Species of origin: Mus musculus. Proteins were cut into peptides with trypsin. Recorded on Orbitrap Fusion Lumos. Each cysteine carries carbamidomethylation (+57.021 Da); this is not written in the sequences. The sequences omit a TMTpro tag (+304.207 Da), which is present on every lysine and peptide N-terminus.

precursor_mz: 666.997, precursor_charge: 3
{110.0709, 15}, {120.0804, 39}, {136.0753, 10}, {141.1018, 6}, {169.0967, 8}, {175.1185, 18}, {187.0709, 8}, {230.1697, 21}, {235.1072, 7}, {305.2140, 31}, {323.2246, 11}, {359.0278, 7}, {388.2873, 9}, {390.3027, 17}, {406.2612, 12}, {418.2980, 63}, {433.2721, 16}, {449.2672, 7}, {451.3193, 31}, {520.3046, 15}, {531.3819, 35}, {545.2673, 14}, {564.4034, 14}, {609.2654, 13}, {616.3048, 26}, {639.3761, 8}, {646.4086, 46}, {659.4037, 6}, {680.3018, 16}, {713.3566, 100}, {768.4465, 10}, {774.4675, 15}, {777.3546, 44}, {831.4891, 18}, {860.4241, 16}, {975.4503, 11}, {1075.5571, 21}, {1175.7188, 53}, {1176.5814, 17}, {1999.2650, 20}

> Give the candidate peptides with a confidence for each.
- ILDQGEDFPASEM(ox)AR - 0.99

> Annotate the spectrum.
  175.1185 y1
  609.2654 y5
  680.3018 y6
  777.3546 y7
  418.2980 b1
  531.3819 b2
  646.4086 b3
  774.4675 b4
  831.4891 b5
  1075.5571 b7
  545.2673 y5-CH4SO
  616.3048 y6-CH4SO
  713.3566 y7-CH4SO
  860.4241 y8-CH4SO
  975.4503 y9-CH4SO
  390.3027 a1
  141.1018 internal PA-CO
  169.0967 internal PA
  187.0709 internal GE
  120.0804 imm(F)
  305.2140 tag ion

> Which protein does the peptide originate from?
Endoplasmic reticulum resident protein 29 (Erp29, P57759), residues 211 to 225.

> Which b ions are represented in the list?
b1, b2, b3, b4, b5 and b7.